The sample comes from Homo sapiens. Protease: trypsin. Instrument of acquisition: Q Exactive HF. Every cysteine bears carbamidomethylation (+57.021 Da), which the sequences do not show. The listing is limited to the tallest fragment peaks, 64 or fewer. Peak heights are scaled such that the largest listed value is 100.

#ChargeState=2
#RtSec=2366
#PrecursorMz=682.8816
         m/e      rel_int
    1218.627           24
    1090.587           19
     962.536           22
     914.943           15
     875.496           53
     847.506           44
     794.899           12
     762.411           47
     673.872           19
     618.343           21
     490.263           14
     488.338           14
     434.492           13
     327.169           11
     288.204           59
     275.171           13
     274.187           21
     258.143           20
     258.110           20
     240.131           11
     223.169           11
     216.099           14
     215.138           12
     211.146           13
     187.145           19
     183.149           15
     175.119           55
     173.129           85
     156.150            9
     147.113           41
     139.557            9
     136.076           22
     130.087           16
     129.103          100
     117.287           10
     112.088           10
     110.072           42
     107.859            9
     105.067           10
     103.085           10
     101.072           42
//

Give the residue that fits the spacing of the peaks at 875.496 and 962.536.
The residue mass of serine (S) is 87.032, which matches the gap of 87.040.

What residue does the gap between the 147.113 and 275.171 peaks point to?
A difference of 128.058 is observed; it matches glutamine (Q), residue mass 128.059.

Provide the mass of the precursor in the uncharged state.
1363.749 Da; that is (m/z − 1.00728) times 2.

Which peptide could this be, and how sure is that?
LRLESYISQQK
Probability: 0.99

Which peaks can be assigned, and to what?
129.103: y1-H2O, 875.496: b7, 762.411: b6, 847.506: a7, 101.072: immonium Q, 147.113: y1, 1218.627: b10, 962.536: b8, 136.076: immonium Y, 258.143: y2-NH3, 673.872: parent-H2O 2+, 1090.587: b9, 130.087: y1-NH3, 490.263: y4, 275.171: y2, 112.088: immonium R-NH3

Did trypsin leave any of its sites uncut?
Missed after R2; count 1.

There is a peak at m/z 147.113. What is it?
Ion y1 is the peak at m/z 147.113: the last residue (K), charge 1+.